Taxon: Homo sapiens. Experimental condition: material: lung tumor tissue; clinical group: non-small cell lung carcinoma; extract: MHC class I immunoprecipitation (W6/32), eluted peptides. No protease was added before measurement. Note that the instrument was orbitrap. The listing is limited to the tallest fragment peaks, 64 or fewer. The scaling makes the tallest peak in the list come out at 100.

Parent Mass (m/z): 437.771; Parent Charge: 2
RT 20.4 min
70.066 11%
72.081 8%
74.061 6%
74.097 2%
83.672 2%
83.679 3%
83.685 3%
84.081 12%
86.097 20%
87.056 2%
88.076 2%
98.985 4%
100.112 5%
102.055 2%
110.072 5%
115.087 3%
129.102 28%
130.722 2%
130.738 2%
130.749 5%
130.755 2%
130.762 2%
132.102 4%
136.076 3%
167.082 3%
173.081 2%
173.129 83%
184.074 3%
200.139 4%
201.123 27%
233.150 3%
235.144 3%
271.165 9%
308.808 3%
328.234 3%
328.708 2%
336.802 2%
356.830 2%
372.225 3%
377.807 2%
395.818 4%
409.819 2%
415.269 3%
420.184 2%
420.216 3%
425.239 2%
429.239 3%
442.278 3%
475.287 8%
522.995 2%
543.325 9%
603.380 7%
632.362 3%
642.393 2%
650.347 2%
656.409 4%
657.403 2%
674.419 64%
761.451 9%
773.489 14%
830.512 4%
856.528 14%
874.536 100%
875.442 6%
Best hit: TVAKKNTL
Assignment confidence: secure, 99%
Modified residues: none
Protein: Transmembrane channel-like protein 5 (TMC5, Q6UXY8)
Order not fixed by the main ion series: K5-N6
Assignments:
72.081,V immonium
74.061,a1
84.081,K-17 immonium
86.097,L/I immonium
87.056,N immonium
132.102,y1
173.129,a2
200.139,int(AK)
201.123,b2
233.150,y2
328.234,int(AKK)
328.708,y6-18^2+
372.225,b7^2+
442.278,int(AKKN)
475.287,y4
603.380,y5
642.393,b6
656.409,y6-18
674.419,y6
773.489,y7
874.536,precursor